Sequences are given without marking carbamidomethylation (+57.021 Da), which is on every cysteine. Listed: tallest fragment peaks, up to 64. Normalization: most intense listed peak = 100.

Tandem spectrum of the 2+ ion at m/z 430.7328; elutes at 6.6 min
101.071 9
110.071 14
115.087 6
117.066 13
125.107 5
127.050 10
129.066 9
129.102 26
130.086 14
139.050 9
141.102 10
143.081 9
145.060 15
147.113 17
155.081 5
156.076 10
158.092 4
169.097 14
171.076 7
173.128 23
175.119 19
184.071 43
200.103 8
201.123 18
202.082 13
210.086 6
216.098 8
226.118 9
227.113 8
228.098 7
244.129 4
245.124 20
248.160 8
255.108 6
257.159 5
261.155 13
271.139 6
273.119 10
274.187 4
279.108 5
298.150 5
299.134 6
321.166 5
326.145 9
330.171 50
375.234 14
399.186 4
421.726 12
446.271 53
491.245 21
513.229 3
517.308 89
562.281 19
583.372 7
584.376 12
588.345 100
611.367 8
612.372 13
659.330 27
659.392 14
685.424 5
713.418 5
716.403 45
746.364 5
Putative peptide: GSGAAAATVR
Match probability: 0.99
Formula: C34H61N13O13
Precursor mass error: -0.2 ppm
Intensity explained: 61%
Bonds covered: 8 of 9
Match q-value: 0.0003
Neutral mass: 859.451 Da
Annotated peaks: int. GA-CO at 101.07, int. AA-CO at 115.09, a2 at 117.07, b2-H2O at 127.05, int. GA at 129.07, int. AA at 143.08, b2 at 145.06, y1-NH3 at 158.09, int. TV-CO at 173.13, y1 at 175.12, b3-H2O at 184.07, int. GAA at 200.10, int. TV at 201.12, b3 at 202.08, int. SGA at 216.10, int. AAT-H2O at 226.12, int. AAT at 244.13, a4 at 245.12, b4-H2O at 255.11, y2-NH3 at 257.16, int. GAAA at 271.14, b4 at 273.12, y2 at 274.19, b5-H2O at 326.15, y3 at 375.23, precursor-H2O^2 at 421.73, y4 at 446.27, y5 at 517.31, y6 at 588.35, y8 at 716.40

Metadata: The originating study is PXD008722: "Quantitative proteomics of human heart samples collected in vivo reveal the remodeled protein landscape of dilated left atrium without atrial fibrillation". Derived from Homo sapiens. Recorded for this sample: material: right atrium biopsy; clinical group: mitral valve regurgitation; fraction: 8. Peptides were generated by digestion with trypsin. MS/MS on Q Exactive, fragmentation by HCD.